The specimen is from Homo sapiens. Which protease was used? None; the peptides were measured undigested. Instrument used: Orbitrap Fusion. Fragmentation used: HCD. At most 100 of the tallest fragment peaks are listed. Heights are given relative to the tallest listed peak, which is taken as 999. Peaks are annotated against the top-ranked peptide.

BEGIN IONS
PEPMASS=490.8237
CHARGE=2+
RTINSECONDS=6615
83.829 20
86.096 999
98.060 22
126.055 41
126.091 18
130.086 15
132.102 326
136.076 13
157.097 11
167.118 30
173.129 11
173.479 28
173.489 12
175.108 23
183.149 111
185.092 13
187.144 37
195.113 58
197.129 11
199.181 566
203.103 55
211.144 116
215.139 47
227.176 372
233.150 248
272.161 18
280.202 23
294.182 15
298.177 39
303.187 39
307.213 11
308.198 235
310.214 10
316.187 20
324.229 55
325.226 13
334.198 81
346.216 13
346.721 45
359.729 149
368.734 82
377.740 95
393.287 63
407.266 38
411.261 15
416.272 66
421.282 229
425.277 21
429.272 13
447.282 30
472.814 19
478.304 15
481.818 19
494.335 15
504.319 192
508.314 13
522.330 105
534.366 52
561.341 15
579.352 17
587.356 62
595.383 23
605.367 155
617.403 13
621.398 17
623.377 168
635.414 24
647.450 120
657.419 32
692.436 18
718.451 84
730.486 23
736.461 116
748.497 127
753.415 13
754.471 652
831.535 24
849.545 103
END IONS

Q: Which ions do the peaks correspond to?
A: y1 +L (132.102), y2 +T (233.150), y3 +T (334.198), y4 +L (447.282), y6 +PI (657.419), y7 +P (754.471), b2 +LI (227.176), b3 +P (324.229), b4 +P (421.282), b5 +I (534.366), b6 +L (647.450), b7 +T (748.497), b8 +T (849.545), y2-H2O (215.139), y3-H2O (316.187), y4-H2O (429.272), y7-H2O (736.461), b7-H2O (730.486), b8-H2O (831.535), a2 (199.181), a4 (393.287), prec-H2O++ (481.818), int(PP-CO) (167.118), int(TT-CO) (175.108), int(IP-CO) (183.149), int(TT-H2O) (185.092), int(PP) (195.113), int(TT) (203.103), int(IP) (211.144), int(IPP) (308.198), int(PILT) (425.277), int(PPILT) (522.330), int(PPILTT) (623.377), immonium L/I (86.096)

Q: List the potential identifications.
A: LIPPILTTL (99%)

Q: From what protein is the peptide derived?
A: NADH-ubiquinone oxidoreductase chain 5 (MT-ND5, P03915), residues 15 to 23.

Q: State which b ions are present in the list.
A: b2, b3, b4, b5, b6, b7 and b8.

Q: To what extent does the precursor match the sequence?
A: From the calculated m/z, 490.8232, an error of +1.1 ppm follows.

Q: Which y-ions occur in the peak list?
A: y1, y2, y3, y4, y6 and y7.